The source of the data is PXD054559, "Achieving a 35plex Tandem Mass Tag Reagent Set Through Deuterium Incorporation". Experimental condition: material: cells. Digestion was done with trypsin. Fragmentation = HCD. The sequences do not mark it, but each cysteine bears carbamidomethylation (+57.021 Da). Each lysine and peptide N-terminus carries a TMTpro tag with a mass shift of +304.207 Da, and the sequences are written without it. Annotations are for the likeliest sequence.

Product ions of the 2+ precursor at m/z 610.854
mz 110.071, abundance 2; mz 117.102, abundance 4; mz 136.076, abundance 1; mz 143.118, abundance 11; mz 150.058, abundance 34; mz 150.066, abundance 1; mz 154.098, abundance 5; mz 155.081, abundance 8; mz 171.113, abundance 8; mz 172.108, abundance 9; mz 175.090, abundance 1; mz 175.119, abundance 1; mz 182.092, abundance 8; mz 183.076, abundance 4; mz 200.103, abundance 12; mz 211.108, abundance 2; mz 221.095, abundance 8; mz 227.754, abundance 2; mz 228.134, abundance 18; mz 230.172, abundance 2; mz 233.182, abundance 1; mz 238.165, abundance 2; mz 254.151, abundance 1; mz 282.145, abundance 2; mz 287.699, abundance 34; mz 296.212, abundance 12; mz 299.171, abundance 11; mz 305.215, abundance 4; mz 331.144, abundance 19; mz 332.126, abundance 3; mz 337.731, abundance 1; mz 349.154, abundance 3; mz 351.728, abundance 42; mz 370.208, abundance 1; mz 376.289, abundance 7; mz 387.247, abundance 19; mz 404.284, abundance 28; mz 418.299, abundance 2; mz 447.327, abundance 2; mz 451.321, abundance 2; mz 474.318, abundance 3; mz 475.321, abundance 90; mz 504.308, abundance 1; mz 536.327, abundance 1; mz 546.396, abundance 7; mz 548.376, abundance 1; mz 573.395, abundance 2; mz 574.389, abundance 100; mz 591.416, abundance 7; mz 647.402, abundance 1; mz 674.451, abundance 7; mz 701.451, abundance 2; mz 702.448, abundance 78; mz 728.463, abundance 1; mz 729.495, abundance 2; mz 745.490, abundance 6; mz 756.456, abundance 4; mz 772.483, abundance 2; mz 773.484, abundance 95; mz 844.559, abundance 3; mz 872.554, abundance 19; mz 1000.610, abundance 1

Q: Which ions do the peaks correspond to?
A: 143.118 -> AV-28 internal | 150.058 -> y(1) | 171.113 -> AV internal | 172.108 -> QA-28 internal | 200.103 -> QA internal | 221.095 -> y(2) | 228.134 -> VQ internal | 299.171 -> AVQ internal | 305.215 -> intact tag | 331.144 -> y(3)-18 | 332.126 -> y(3)-17 | 349.154 -> y(3) | 370.208 -> AVQA internal | 376.289 -> a(1) | 404.284 -> b(1) | 447.327 -> a(2) | 475.321 -> b(2) | 546.396 -> a(3) | 574.389 -> b(3) | 674.451 -> a(4) | 702.448 -> b(4) | 745.490 -> a(5) | 756.456 -> b(5)-17 | 773.484 -> b(5) | 844.559 -> a(6) | 872.554 -> b(6) | 1000.610 -> b(7)

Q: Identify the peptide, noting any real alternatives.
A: VAVQAVQAM
How sure: 0.99

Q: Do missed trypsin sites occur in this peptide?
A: Missed cleavages: none.

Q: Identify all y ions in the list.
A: y1, y2 and y3.